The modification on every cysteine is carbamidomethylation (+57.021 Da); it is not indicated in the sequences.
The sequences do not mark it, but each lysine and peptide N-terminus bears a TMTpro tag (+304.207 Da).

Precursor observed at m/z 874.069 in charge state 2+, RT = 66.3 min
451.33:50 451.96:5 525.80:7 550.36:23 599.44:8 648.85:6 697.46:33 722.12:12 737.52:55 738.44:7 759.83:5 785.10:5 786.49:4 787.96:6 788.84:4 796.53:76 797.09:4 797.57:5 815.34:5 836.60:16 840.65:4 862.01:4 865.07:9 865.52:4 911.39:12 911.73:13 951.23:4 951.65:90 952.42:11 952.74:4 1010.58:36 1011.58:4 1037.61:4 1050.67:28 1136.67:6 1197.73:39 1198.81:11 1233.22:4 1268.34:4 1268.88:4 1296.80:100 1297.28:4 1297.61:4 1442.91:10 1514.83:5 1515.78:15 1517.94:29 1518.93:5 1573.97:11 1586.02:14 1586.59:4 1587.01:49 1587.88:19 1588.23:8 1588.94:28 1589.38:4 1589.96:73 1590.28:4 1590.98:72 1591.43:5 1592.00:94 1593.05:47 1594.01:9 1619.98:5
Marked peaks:
451.33  y(1) +K
550.36  y(2) +V
697.46  y(3) +F
796.53  y(4) +V
911.73  y(5) +D
1010.58  y(6) +V
737.52  b(1) +K
836.60  b(2) +V
951.65  b(3) +D
1050.67  b(4) +V
525.80  b(4)++
1197.73  b(5) +F
599.44  b(5)++
1296.80  b(6) +V
1268.88  a(6)
865.07  precursor-H2O++
738.44  b(1) isotope
1011.58  y(6) isotope
1198.81  b(5) isotope
Candidate peptides:
- KVDVFVK (confidence 0.99)
Mods: only the fixed ones
Elemental formula: C64[13C]21H142N12[15N]6O19
Monoisotopic mass: 1746.1225 Da
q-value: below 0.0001
Species: Streptomyces formicae

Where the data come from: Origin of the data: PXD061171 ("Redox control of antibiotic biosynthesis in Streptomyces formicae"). Material from Streptomyces formicae was analysed. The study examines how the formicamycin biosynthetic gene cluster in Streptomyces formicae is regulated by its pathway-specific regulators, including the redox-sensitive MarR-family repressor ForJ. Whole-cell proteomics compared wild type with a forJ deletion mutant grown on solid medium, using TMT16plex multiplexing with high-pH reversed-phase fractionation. Sample conditions: material: whole-cell biomass; medium: SFM agar; time: 5 days growth. The digesting enzyme was trypsin. Acquisition: CID on Orbitrap Eclipse. Fragment m/z values are accurate only to about 0.5.